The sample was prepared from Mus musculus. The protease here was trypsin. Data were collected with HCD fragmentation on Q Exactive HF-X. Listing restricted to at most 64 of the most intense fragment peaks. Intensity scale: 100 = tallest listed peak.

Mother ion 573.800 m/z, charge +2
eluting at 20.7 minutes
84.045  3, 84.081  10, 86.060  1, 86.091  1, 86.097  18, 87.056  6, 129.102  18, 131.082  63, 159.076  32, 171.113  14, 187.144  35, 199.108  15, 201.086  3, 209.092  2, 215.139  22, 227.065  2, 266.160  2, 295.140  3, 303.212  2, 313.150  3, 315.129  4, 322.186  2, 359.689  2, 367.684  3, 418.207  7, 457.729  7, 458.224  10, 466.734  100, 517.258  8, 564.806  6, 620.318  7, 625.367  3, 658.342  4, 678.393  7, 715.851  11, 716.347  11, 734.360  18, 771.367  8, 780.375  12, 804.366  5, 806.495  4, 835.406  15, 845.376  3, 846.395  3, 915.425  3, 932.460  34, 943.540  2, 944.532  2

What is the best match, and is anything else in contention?
1. LTPTNGEMRK - secure

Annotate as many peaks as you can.
- y2+, 303.21
- y5+, 620.32
- y6+, 734.36
- y6++, 367.68
- y7+, 835.41
- y7++, 418.21
- y8+, 932.46
- y8++, 466.73
- y9++, 517.26
- b2+, 215.14
- y1-H2O+, 129.10
- y6-H2O+, 716.35
- y8-NH3+, 915.43
- y8-H2O++, 457.73
- y8-NH3++, 458.22
- a2+, 187.14
- internal TP-CO, 171.11
- internal TP, 199.11
- internal PTN-H2O, 295.14
- internal PTN, 313.15
- imm. E-H2O, 84.05
- imm. K-NH3, 84.08
- imm. L/I, 86.10
- imm. N, 87.06

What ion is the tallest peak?
The ion y8++ gives the peak at m/z 466.734; it corresponds to the last 8 residues (PTNGEMRK), charge 2+.

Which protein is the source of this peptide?
ATP-binding cassette sub-family F member 1 (Abcf1, Q6P542), residues 667 to 676.

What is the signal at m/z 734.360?
For m/z 734.360, the assignment is y6+: the last 6 residues (NGEMRK), charge 1+.

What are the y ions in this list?
y2, y5, y6, y7, y8 and y9.